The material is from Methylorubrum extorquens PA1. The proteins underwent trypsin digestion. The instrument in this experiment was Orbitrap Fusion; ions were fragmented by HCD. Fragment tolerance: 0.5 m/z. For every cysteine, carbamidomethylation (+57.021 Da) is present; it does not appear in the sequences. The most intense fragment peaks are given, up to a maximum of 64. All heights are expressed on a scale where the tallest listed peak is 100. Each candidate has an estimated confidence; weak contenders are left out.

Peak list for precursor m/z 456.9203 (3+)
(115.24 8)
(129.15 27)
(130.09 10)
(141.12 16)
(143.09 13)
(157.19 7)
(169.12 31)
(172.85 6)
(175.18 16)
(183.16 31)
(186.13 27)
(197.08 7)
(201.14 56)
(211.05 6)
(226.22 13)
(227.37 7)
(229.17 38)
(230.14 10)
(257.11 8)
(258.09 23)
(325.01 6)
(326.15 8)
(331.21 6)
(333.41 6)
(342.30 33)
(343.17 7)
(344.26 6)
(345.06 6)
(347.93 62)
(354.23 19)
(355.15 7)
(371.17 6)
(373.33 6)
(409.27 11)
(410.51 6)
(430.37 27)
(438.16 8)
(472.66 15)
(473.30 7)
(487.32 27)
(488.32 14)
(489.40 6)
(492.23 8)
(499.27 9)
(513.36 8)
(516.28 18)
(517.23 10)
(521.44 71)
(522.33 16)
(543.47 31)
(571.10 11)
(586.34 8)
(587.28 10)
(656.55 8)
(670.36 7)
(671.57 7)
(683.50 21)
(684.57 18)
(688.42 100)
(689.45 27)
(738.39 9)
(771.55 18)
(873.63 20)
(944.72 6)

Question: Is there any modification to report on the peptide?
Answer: The answer is no.

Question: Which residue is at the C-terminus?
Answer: Arginine, R.

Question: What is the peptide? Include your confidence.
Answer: EVVPAGKPVWMR
Assignment confidence: 99%

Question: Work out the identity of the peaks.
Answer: {"157.19": "y1-H2O", "175.18": "y1", "201.14": "a2", "229.17": "b2", "347.93": "y9³⁺", "430.37": "b9-H2O²⁺", "472.66": "y8²⁺", "492.23": "y3", "521.44": "y9²⁺", "571.10": "y10²⁺", "670.36": "y5-H2O", "688.42": "y5", "689.45": "y5 M+1", "873.63": "y7", "944.72": "y8"}

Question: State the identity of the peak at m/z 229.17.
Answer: Ion b2 is the peak at m/z 229.17: the first 2 residues (EV), charge 1+.

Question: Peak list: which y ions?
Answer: y1, y3, y5, y7, y8, y9 and y10.

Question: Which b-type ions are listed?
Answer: b2.

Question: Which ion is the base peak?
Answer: The ion observed at m/z 688.42 is y5. It represents the last 5 residues (PVWMR), charge 1+.